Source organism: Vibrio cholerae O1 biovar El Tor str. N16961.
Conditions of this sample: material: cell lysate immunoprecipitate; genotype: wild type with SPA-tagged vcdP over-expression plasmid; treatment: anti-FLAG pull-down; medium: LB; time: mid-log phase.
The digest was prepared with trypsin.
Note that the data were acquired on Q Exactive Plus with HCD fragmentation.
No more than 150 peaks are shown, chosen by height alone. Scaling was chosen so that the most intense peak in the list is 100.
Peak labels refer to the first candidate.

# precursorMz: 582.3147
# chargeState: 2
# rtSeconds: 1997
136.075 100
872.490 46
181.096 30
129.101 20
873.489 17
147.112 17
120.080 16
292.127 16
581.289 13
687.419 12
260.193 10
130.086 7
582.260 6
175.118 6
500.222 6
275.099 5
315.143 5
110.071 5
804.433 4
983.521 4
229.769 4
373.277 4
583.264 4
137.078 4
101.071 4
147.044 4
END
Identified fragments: 101.071 = imm(Q), 129.101 = y1-H2O, 130.086 = y1-NH3, 136.075 = imm(Y), 137.078 = imm(Y) M+1, 147.112 = y1, 260.193 = y2, 275.099 = b2-NH3, 292.127 = b2, 315.143 = QW internal, 373.277 = y3, 500.222 = QGQW internal, 687.419 = y5, 872.490 = y7, 873.489 = y7 M+1, 983.521 = y8-NH3
Best match: YQGQWQIIK, confident, 99%
Chemical formula: C55H82N14O14
Precursor mass error: +1.2 ppm
Share of listed intensity explained: 75%
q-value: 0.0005
Protein: Ribosomal protein S6 modification protein-related protein (VC_2333, Q9KPN3)
Residues: 140-148
Organism: Vibrio cholerae
Measured neutral mass: 1162.615 Da
Order not shown by the fragments: Y1-Q2, G3-Q4, W5-Q6